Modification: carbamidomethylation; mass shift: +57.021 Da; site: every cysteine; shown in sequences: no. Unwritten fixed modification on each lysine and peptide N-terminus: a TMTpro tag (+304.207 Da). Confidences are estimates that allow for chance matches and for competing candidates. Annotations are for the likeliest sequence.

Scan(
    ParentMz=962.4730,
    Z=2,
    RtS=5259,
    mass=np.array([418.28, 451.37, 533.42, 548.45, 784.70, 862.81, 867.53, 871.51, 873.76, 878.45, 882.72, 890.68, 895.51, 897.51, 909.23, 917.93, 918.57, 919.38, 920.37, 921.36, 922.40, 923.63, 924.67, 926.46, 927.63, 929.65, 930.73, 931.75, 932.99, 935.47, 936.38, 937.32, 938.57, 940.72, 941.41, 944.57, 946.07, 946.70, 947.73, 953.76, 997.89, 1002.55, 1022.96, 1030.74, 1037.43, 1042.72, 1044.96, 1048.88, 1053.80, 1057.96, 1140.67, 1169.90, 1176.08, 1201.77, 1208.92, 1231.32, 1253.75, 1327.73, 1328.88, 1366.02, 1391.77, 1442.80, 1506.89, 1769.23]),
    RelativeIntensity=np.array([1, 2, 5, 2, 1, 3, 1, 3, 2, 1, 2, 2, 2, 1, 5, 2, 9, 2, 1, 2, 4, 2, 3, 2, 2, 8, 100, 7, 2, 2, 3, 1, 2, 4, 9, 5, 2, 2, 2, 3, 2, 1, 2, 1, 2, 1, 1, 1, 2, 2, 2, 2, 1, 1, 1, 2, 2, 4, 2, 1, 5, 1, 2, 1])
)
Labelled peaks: {"1391.77": "y12", "533.42": "b2 +LD", "922.40": "b6", "1253.75": "b9 +FAL", "953.76": "p-H2O 2+"}
Suggested sequence: LDGCTAFALM[Oxidation]YEGR
Probability: 90%
Other possibilities: n/a
Molecular formula: C77[13C]7H131N19[15N]2O26S2 | Monoisotopic mass: 1922.9191 Da | Precursor error: +6.4 ppm | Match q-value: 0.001 | Species: Homo sapiens | Order not shown by the fragments: L1-D2, G3-A6, F7-L9, M10-R14

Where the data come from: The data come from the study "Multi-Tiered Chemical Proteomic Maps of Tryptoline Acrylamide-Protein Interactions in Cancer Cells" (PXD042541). The sample was obtained from Homo sapiens. Sample details: strain: Ramos; material: cells. Digestion was done with trypsin. Fragmentation technique: CID. Fragment tolerance: 0.5 m/z.